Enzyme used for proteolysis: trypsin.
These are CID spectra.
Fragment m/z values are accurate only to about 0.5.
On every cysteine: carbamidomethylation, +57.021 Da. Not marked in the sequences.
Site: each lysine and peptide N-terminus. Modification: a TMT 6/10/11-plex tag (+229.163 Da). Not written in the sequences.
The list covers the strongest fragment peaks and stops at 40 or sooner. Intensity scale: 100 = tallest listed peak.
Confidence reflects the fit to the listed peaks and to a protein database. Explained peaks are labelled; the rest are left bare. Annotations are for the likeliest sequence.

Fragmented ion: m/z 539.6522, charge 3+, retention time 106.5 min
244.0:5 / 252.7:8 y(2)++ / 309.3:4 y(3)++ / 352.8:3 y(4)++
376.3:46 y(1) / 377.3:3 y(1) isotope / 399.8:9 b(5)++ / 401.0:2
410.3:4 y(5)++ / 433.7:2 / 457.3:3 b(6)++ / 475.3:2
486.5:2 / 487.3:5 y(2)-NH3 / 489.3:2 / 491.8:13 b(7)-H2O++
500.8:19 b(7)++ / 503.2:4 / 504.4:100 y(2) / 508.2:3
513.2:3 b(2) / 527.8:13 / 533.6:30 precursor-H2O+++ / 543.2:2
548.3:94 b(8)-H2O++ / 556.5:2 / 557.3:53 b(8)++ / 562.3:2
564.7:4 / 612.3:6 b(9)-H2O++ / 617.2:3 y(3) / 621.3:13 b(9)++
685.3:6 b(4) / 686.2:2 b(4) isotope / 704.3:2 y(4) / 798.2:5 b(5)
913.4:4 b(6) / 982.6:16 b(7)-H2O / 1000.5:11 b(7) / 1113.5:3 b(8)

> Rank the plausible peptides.
- PWTALDSLQK (prob. 99%)